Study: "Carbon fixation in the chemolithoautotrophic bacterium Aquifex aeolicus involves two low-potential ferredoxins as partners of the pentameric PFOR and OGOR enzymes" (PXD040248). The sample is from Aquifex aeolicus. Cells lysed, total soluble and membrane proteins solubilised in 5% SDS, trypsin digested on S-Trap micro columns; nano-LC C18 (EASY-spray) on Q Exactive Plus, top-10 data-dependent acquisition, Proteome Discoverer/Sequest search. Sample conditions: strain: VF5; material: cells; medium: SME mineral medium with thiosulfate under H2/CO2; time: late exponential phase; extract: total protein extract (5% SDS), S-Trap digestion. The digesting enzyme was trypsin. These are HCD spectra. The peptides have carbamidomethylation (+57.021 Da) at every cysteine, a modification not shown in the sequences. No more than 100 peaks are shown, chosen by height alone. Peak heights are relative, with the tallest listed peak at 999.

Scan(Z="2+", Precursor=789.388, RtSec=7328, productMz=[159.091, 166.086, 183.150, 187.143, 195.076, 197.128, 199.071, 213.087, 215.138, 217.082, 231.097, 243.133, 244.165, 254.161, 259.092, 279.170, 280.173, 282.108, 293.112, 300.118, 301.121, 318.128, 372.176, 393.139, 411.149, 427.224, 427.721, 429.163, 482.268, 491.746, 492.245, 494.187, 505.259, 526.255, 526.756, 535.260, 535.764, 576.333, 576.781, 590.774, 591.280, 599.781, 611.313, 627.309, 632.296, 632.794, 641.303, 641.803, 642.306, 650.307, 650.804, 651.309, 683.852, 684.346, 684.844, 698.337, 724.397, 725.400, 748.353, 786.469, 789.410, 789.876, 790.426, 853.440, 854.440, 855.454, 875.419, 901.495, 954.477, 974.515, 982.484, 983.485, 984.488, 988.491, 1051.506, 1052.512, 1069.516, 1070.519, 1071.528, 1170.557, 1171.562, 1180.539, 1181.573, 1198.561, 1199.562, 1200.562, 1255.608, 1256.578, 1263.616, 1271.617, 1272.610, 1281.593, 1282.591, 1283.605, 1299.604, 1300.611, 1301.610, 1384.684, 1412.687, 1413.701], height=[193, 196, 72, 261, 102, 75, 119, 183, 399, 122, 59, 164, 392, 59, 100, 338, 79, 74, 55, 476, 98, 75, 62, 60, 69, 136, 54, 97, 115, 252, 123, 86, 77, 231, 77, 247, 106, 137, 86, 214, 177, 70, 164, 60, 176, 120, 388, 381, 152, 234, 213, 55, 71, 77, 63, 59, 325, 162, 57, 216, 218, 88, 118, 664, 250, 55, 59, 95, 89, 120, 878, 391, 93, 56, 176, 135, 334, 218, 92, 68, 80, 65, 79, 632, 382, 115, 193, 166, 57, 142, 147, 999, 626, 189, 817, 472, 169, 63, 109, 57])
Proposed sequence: RPVEELEESETLF (very strong, 99%)
Modifications: none
Formula: C69H108N16O26
Monoisotopic mass: 1576.7621 Da
Bonds covered: 10 of 12
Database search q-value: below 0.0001
Protein match: DUF2203 family protein (aq_1797, O67666)
Location: 118-130
Measured neutral mass: 1576.761 Da
Residues the ladder does not order: R1-P2, V3-E4
Peak assignments:
* 166.086 = y1
* 187.143 = internal TL-CO
* 197.128 = internal PV
* 199.071 = internal ES-H2O
* 213.087 = internal ET-H2O
* 215.138 = internal TL
* 217.082 = internal ES
* 231.097 = internal ET
* 243.133 = internal EL
* 254.161 = b2
* 259.092 = internal EE
* 279.170 = y2
* 280.173 = y2 13C
* 300.118 = internal SET-H2O
* 301.121 = internal SET-H2O 13C
* 318.128 = internal SET
* 372.176 = internal EEL
* 427.224 = b7++
* 482.268 = b4
* 491.746 = b8++
* 492.245 = b8++ 13C
* 526.255 = b9-H2O++
* 526.756 = b9-H2O++ 13C
* 535.260 = b9++
* 535.764 = b9++ 13C
* 590.774 = b10-H2O++
* 591.280 = b10-H2O++ 13C
* 599.781 = b10++
* 611.313 = b5
* 641.303 = b11-H2O++
* 641.803 = b11-H2O++ 13C
* 642.306 = b11-H2O++ 13C2
* 650.307 = b11++
* 650.804 = b11++ 13C
* 651.309 = b11++ 13C2
* 698.337 = b12-NH3++
* 724.397 = b6
* 725.400 = b6 13C
* 853.440 = b7
* 854.440 = b7 13C
* 982.484 = b8
* 983.485 = b8 13C
* 984.488 = b8 13C2
* 1051.506 = b9-H2O
* 1052.512 = b9-H2O 13C
* 1069.516 = b9
* 1070.519 = b9 13C
* 1071.528 = b9 13C2
* 1170.557 = a10
* 1171.562 = a10 13C
* 1180.539 = b10-H2O
* 1198.561 = b10
* 1199.562 = b10 13C
* 1200.562 = b10 13C2
* 1271.617 = a11
* 1272.610 = a11 13C
* 1281.593 = b11-H2O
* 1282.591 = b11-H2O 13C
* 1283.605 = b11-H2O 13C2
* 1299.604 = b11
* 1300.611 = b11 13C
* 1301.610 = b11 13C2
* 1384.684 = a12
* 1412.687 = b12
* 1413.701 = b12 13C